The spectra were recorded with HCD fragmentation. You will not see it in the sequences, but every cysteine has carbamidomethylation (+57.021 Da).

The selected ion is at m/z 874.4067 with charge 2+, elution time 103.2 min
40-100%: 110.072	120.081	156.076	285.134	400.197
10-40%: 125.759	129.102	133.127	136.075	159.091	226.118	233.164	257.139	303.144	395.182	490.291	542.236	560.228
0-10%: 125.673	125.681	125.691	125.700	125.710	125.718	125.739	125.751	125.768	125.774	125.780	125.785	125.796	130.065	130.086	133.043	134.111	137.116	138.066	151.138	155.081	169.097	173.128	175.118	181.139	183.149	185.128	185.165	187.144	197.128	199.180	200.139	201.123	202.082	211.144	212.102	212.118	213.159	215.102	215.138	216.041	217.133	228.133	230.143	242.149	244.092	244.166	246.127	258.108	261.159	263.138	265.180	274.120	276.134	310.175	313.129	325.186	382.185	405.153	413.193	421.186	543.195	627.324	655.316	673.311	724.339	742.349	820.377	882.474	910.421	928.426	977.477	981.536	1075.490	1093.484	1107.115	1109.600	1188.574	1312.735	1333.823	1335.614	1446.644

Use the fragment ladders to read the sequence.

A neutral mass of 1746.799 Da follows from the precursor at m/z 874.4067 with charge 2+.

Take water plus a proton (19.018) as the start and read the y series from the C-terminus:
y1 156.076: +137.058 = H
y2 303.144: +147.068 = F
y3 400.197: +97.053 = P
y4 560.228: +160.031 = C(+57.02)
y5 673.311: +113.083 = L/I
y6 820.377: +147.066 = F
y8 1093.484: +273.107 = perhaps C(+57.02) + L/I, or S + W (order unknown)
y10 1335.614: +242.130 = perhaps E + L/I, or K + N (order unknown)
From: last y ion; to: whole peptide (MH+); difference: 412.19 = a gap that this step does not resolve

b ladder, starting at 1.007 for a proton, read from the N-terminus:
b2 285.134: +284.127 = perhaps F + H (order unknown)
b3 413.193: +128.059 = Q
b4 542.236: +129.043 = E
b5 655.316: +113.080 = L/I
b6 742.349: +87.033 = S
b7 928.426: +186.077 = W
b8 1075.490: +147.064 = F
b9 1188.574: +113.084 = L/I

The steps fix [284.127 Da]QELSWFLCPFH, where a mass stands for residues that they leave open. Any L could be I.

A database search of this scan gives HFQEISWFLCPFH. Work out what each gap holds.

- HF: calculated 284.127, observed 284.127
Peptide mass: 1746.798 Da (calculated).

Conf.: 0.99
Fragment annotation:
imm(H): 110.072
imm(F): 120.081
imm(C(cam)): 133.043
y(1)-H2O+: 138.066
y(1)+: 156.076
imm(W): 159.091
IS-CO internal: 173.128
IS internal: 201.123
FL-CO internal: 233.164
a(2)+: 257.139
QE internal: 258.108
FL internal: 261.159
SW internal: 274.120
FQ internal: 276.134
b(2)+: 285.134
y(2)+: 303.144
y(3)-H2O+: 382.185
b(3)-H2O+: 395.182
y(3)+: 400.197
b(3)+: 413.193
SWF internal: 421.186
b(4)+: 542.236
y(4)+: 560.228
a(5)+: 627.324
b(5)+: 655.316
y(5)+: 673.311
b(6)-H2O+: 724.339
b(6)+: 742.349
y(6)+: 820.377
b(7)-H2O+: 910.421
b(7)+: 928.426
b(8)+: 1075.490
y(8)+: 1093.484
b(9)+: 1188.574
y(10)+: 1335.614
y(11)-NH3+: 1446.644